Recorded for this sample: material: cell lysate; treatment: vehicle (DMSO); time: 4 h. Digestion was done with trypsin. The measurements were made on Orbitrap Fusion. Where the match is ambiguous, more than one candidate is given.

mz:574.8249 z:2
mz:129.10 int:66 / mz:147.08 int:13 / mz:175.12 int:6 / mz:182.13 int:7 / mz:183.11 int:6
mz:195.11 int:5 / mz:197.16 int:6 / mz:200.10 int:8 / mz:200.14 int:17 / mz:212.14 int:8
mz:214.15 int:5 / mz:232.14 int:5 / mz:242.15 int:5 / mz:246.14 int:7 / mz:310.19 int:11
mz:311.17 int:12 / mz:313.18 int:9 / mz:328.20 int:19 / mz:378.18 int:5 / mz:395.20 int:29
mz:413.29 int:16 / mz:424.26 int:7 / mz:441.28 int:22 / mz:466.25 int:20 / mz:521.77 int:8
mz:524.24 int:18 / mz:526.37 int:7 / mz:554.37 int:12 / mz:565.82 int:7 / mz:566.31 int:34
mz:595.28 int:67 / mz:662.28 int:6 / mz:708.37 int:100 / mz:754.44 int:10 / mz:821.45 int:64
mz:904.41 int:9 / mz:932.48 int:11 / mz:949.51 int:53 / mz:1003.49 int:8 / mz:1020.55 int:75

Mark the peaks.
y1 at 175.12 | b2-18 at 182.13 | b2-17 at 183.11 | internal AQ at 200.10 | b2 at 200.14 | internal QI-28 at 214.15 | y2 at 232.14 | internal QI at 242.15 | b3-18 at 310.19 | b3-17 at 311.17 | internal AQI at 313.18 | b3 at 328.20 | y3-17 at 378.18 | y3 at 395.20 | a4 at 413.29 | b4-17 at 424.26 | b4 at 441.28 | y8-18^2+ at 466.25 | y4 at 524.24 | a5 at 526.37 | b5 at 554.37 | prec-18^2+ at 565.82 | prec-17^2+ at 566.31 | y5 at 595.28 | y6 at 708.37 | b7 at 754.44 | y7 at 821.45 | y8-17 at 932.48 | y8 at 949.51 | y9 at 1020.55

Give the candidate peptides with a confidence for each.
KAQIIAEYGR
Estimated confidence: 99%
Could also be: none

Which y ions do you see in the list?
y1, y2, y3, y4, y5, y6, y7, y8 and y9.

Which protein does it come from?
Small ribosomal subunit protein uS15 (rpsO, C0CZS0, [Clostridium] asparagiforme), residues 35 to 44; the same sequence is also encoded elsewhere (other genes: 1).